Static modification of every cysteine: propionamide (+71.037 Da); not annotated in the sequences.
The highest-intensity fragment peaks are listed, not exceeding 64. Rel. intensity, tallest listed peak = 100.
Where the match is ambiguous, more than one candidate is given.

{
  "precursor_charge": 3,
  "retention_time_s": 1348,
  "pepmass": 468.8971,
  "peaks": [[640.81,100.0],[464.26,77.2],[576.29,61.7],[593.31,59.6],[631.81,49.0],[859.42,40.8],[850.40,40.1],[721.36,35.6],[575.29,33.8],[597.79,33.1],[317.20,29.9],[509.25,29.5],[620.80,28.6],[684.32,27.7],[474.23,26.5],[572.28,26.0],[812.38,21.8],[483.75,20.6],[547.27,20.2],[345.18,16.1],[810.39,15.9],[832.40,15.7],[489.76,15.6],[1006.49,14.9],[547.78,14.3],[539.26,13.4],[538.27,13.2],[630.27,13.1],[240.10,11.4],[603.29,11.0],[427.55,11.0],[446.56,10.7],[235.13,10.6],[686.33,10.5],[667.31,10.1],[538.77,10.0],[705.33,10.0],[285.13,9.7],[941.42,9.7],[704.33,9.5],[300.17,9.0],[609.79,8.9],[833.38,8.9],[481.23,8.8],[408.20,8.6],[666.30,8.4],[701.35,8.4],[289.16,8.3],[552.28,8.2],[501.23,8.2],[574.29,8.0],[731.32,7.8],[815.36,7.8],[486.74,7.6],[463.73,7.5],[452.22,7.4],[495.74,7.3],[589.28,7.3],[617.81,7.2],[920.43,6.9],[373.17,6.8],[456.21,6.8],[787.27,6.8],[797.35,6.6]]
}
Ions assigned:
317.20,y_3+
464.26,y_4+
593.31,y_5+
721.36,y_6+
850.40,y_7+
489.76,y_8++
547.27,y_9++
597.79,y_10++
684.32,b_6+
812.38,b_7+
941.42,b_8+
300.17,y_3-NH3+
575.29,y_5-H2O+
832.40,y_7-H2O+
833.38,y_7-NH3+
538.27,y_9-H2O++
589.28,y_10-NH3++
666.30,b_6-H2O+
373.17,int(DKE)
Possible peptides: {"[-18.0106]-EVTDKEQEFAAR": "70%"}

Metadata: In terms of species, the sample is from Homo sapiens. Sample conditions: material: cerebral cortex; clinical group: Alzheimer disease; extract: sarkosyl-insoluble fraction. The protease here was trypsin. Data were collected on timsTOF Pro.